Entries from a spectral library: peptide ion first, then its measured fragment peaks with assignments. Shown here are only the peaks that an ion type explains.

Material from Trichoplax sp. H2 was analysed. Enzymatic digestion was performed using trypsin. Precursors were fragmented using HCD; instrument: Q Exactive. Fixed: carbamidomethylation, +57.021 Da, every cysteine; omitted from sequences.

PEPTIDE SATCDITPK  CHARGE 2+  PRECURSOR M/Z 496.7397
70.066;14 "imm P"
74.061;15 "imm T"
84.081;100 "imm K-NH3"
86.097;32 "imm L/I"
88.040;7 "imm D"
101.108;6 "imm K"
129.102;98 "y(1)-H2O"
130.086;15 "y(1)-NH3"
131.081;63 "a(2)"
131.091;2 "y(1)-NH3 isotope"
133.043;3 "imm C(cam)"
147.112;26 "y(1)"
159.076;27 "b(2)"
226.154;6 "y(2)-H2O"
244.165;39 "y(2)"
260.123;2 "b(3)"
345.213;12 "y(3)"
367.180;2 "y(6)++"
377.112;3 "int TCD"
417.703;7 "y(7)++"
444.216;5 "y(8)-H2O++"
487.736;3 "prec-H2O++"
573.324;11 "y(5)"
733.352;13 "y(6)"
834.395;9 "y(7)"
ID confidence: 99%

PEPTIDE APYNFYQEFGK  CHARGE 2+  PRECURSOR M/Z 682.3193
101.071;17 "imm Q"
102.055;20 "imm E"
120.081;58 "imm F"
129.102;79 "y(1)-H2O"
130.087;37 "y(1)-NH3"
136.076;100 "imm Y"
141.102;60 "a(2)"
147.113;57 "y(1)"
169.097;54 "b(2)"
204.134;69 "y(2)"
351.202;32 "y(3)"
375.165;21 "int PYN"
771.367;30 "y(6)"
918.427;11 "y(7)"
1032.473;42 "y(8)"
1195.538;27 "y(9)"
ID confidence: 99%